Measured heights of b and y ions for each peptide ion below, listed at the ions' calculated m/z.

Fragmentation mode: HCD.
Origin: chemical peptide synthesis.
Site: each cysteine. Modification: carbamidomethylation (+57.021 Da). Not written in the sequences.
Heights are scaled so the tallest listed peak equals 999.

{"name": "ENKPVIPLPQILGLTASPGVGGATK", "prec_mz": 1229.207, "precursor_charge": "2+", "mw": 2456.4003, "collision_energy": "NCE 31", "msms": [[147.113,30,"y(1)"],[244.093,40,"b(2)"],[248.160,50,"y(2)"],[319.198,20,"y(3)"],[372.188,80,"b(3)"],[376.219,60,"y(4)"],[433.241,230,"y(5)"],[469.241,50,"b(4)"],[532.309,50,"y(6)"],[568.309,120,"b(5)"],[589.330,40,"y(7)"],[681.393,460,"b(6)"],[686.383,639,"y(8)"],[773.415,210,"y(9)"],[778.446,50,"b(7)"],[783.946,80,"y(17)++"],[844.452,100,"y(10)"],[889.015,70,"y(19)++"],[891.530,130,"b(8)"],[945.500,190,"y(11)"],[1043.617,60,"y(22)++"],[1058.584,40,"y(12)"],[1107.665,60,"y(23)++"],[1115.605,190,"y(13)"],[1229.725,999,"b(11)"],[1341.774,40,"y(15)"],[1342.809,60,"b(12)"],[1399.831,10,"b(13)"],[1469.832,10,"y(16)"],[1512.915,20,"b(14)"],[1566.885,310,"y(17)"],[1613.963,10,"b(15)"],[1679.969,30,"y(18)"],[1685.000,10,"b(16)"],[1772.032,50,"b(17)"],[1777.022,529,"y(19)"],[1890.106,40,"y(20)"]]}

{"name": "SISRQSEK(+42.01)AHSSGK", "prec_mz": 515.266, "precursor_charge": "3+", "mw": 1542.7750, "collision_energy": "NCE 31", "msms": [[147.113,20,"y(1)"],[201.123,50,"b(2)"],[204.134,20,"y(2)"],[258.132,40,"y(5)++"],[291.166,30,"y(3)"],[293.651,10,"y(6)++"],[378.198,90,"y(4)"],[378.704,40,"y(7)++"],[444.257,10,"b(4)"],[479.751,20,"b(8)++"],[486.741,10,"y(9)++"],[515.257,999,"y(5)"],[572.315,20,"b(5)"],[583.799,30,"b(10)++"],[586.294,80,"y(6)"],[627.315,20,"b(11)++"],[628.821,20,"y(11)++"],[659.347,20,"b(6)"],[670.831,10,"b(12)++"],[672.337,589,"y(12)++"],[699.342,70,"b(13)++"],[728.879,20,"y(13)++"],[756.400,50,"y(7)"],[788.390,50,"b(7)"],[958.495,20,"b(8)"],[972.474,10,"y(9)"],[1029.532,40,"b(9)"]]}

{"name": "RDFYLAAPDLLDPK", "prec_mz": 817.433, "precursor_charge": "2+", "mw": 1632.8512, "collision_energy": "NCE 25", "msms": [[147.113,30,"y(1)"],[244.166,999,"y(2)"],[272.135,20,"b(2)"],[359.193,40,"y(3)"],[472.277,10,"y(4)"],[585.361,70,"y(5)"],[695.351,20,"b(5)"],[766.388,30,"b(6)"],[797.440,50,"y(7)"],[837.425,90,"b(7)"],[868.477,20,"y(8)"],[1049.505,110,"b(9)"],[1162.589,20,"b(10)"],[1275.673,60,"b(11)"],[1390.700,799,"b(12)"]]}

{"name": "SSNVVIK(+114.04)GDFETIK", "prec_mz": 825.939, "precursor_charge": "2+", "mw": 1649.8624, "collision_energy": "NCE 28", "msms": [[147.113,110,"y(1)"],[260.197,60,"y(2)"],[289.114,360,"b(3)"],[361.245,100,"y(3)"],[388.183,759,"b(4)"],[487.251,430,"b(5)"],[490.287,40,"y(4)"],[526.275,70,"y(8)++"],[582.817,130,"y(9)++"],[600.335,150,"b(6)"],[632.351,100,"y(10)++"],[637.356,180,"y(5)"],[681.885,40,"y(11)++"],[752.383,50,"y(6)"],[809.404,879,"y(7)"],[842.473,150,"b(7)"],[1051.542,769,"y(8)"],[1164.626,999,"y(9)"],[1263.694,859,"y(10)"],[1362.763,80,"y(11)"]]}